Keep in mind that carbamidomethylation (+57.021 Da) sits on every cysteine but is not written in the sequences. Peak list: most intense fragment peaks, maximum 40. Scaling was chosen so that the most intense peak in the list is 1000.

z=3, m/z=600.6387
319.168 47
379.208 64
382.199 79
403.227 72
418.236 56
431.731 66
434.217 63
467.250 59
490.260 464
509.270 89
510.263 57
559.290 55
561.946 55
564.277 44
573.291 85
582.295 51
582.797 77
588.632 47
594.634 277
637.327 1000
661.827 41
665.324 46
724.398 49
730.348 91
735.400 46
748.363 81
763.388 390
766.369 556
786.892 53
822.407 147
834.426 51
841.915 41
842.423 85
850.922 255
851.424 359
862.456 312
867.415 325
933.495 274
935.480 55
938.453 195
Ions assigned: 403.227: y3+; 490.260: y4+; 637.327: y5+; 319.168: y5++; 766.369: y6+; 867.415: y7+; 434.217: y7++; 938.453: y8+; 661.827: y12++; 730.348: y13++; 786.892: y14++; 822.407: y15++; 850.922: y16++; 763.388: b8+; 382.199: b8++; 862.456: b9+; 431.731: b9++; 933.495: b10+; 467.250: b10++; 582.295: b12++; 748.363: y6-H2O+; 510.263: y9-H2O++; 841.915: y16-H2O++; 573.291: b12-H2O++; 594.634: parent-H2O+++; 379.208: int GAIH; 851.424: y16++ isotope
Match: VGAIHPGMVATEFSEVR (99%)
Modified residues: none | Molecular formula: C79H126N22O24S | Calculated mass: 1798.9036 Da | Error: -5.2 ppm | Share of listed intensity explained: 88% | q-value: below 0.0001 | Observed mass: 1798.894 Da | Residues the ladder does not order: P6-M8, E15-R17

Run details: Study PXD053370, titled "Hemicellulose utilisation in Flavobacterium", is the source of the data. Species: Flavobacterium sp. F52. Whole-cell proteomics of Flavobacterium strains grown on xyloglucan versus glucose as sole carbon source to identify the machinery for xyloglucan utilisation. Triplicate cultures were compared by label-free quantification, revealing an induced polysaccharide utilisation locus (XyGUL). Recorded for this sample: strain: DSM2064 (UW101); material: whole cells; medium: minimal A medium with glucose. Enzyme: trypsin. MS/MS acquired on Orbitrap Fusion.